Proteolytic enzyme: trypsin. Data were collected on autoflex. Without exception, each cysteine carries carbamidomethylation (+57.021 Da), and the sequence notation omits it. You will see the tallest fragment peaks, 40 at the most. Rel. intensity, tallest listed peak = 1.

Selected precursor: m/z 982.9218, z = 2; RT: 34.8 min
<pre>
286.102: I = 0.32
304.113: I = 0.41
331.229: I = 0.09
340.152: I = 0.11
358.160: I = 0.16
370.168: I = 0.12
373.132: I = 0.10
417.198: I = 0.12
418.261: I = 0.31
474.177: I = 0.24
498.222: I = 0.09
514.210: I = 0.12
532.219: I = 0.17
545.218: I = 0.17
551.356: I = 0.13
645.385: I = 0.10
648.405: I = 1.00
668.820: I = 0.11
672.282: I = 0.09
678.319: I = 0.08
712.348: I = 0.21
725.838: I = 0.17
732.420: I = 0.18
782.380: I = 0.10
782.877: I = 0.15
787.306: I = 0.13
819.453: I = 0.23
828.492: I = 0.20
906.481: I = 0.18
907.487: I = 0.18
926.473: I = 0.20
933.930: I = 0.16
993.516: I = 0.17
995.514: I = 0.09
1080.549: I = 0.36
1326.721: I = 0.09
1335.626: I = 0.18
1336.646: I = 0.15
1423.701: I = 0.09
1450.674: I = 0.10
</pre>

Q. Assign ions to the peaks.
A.
- y3, 331.229
- y4, 418.261
- y6, 645.385
- y7, 732.420
- y8, 819.453
- y9, 906.481
- y10, 993.516
- y11, 1080.549
- b3, 304.113
- b4, 417.198
- b5, 532.219
- y14-H3PO4, 1335.626
- y15-H3PO4, 1450.674
- y15-H3PO4^2+, 725.838
- y16-H3PO4^2+, 782.380
- b3-H2O, 286.102
- b5-H2O, 514.210
- b7-H3PO4, 672.282
- b8-H3PO4, 787.306
- precursor-H3PO4^2+, 933.930
- internal-ELD, 358.160
- y16-H3PO4^2+ isotope, 782.877
- y9 isotope, 907.487

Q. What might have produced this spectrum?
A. SSELDAS(ph)DSSSSSNLSLAK 98%

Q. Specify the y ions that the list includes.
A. y3, y4, y6, y7, y8, y9, y10 and y11.

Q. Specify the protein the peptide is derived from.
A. MAP/microtubule affinity-regulating kinase 3 (MARK3, P27448), residues 368 to 386.